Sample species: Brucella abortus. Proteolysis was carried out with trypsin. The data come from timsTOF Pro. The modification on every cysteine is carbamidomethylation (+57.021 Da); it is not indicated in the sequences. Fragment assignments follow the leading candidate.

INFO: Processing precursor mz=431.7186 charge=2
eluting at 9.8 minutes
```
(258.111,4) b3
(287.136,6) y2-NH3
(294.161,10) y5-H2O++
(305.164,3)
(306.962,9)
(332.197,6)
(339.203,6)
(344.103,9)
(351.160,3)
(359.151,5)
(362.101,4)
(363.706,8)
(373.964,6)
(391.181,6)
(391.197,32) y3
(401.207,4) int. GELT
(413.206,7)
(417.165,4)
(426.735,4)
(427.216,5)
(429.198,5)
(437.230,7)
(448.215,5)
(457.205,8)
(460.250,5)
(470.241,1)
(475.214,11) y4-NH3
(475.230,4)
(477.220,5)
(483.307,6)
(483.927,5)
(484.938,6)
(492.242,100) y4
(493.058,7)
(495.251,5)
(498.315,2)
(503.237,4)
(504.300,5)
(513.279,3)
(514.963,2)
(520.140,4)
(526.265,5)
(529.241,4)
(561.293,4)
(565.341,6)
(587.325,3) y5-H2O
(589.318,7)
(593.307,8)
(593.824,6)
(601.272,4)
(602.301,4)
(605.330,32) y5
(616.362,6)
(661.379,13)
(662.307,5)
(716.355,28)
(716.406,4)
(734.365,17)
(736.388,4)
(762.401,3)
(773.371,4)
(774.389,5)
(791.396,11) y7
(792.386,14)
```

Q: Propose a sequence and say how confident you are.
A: AGELTSER (secure)